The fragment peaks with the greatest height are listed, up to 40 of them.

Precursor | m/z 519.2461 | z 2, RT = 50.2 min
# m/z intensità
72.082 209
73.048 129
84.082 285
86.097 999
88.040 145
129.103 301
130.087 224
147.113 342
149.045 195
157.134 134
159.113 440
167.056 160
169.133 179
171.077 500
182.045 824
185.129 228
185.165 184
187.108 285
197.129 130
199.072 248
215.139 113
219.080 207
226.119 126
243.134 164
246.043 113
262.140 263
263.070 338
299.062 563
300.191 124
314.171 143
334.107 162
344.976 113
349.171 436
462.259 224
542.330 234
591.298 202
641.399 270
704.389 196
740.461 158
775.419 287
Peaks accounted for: [(86.097, "L/I immonium"), (349.171, "y3"), (147.113, "y1"), (263.070, "b2"), (129.103, "y1-H2O"), (775.419, "y7"), (84.082, "K-NH3 immonium"), (262.140, "y2"), (199.072, "b2-CH4SO"), (462.259, "y4"), (130.087, "y1-NH3"), (591.298, "y5"), (704.389, "y6"), (334.107, "b3"), (88.040, "a1"), (314.171, "internal-ALE")]
Peptide candidates:
#1 DM[Oxidation]ALELSDK (0.99)
Mods: oxidation on M2; Molecular formula: C42H72N10O18S; Calculated monoisotopic mass: 1036.4747 Da; Backbone bonds with an ion: 7 of 8; From protein: ATP-dependent Clp protease ATP-binding subunit ClpC1 (clpC1, A0R574); Location: 746-754; Residues the ladder does not order: D1-M2

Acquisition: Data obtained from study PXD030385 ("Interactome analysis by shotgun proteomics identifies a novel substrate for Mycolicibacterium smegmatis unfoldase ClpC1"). Sample organism: Mycolicibacterium smegmatis MC2 155. The sample: strain: MC2155; treatment: anti-FLAG co-immunoprecipitation. Proteins were digested with trypsin. Instrument = Q Exactive.